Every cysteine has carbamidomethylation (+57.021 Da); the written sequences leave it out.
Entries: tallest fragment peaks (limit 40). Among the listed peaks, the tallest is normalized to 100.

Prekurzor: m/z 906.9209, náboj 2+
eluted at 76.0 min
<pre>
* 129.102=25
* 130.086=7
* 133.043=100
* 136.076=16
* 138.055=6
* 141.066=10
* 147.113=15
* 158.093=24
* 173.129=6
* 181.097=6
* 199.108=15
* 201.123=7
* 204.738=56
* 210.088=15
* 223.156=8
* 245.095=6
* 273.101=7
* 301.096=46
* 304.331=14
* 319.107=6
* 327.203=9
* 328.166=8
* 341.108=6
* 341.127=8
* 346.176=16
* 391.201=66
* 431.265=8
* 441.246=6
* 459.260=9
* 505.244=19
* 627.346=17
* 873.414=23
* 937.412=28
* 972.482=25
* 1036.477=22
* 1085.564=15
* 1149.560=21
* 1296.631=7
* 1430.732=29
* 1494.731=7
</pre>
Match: GTCPTFLVMDSVNPM(+15.99)K (prob. 99%)
Chemical formula: C77H125N19O25S3 | Mass error: +0.9 ppm | Intensity explained: 72% | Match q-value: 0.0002 | Measured neutral mass: 1811.827 Da | Residues the ladder does not order: G1-C3, P4-T5, M9-V12, P14-M15
Fragment assignments: y1-H2O at 129.102 | y1-NH3 at 130.086 | imm. C(cam) at 133.043 | b2-H2O at 141.066 | y1 at 147.113 | b3-H2O at 301.096 | b3 at 319.107 | y3-CH4SO at 327.203 | internal PTF-H2O at 328.166 | internal PTF at 346.176 | y3 at 391.201 | y4-CH4SO at 441.246 | internal PTFL at 459.260 | y4 at 505.244 | y6-CH4SO at 627.346 | y8-CH4SO at 873.414 | y8 at 937.412 | y9-CH4SO at 972.482 | y9 at 1036.477 | y10-CH4SO at 1085.564 | y10 at 1149.560 | y11 at 1296.631 | y13-CH4SO at 1430.732 | y13 at 1494.731

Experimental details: Digestion was done with trypsin. MS/MS acquired on Q Exactive.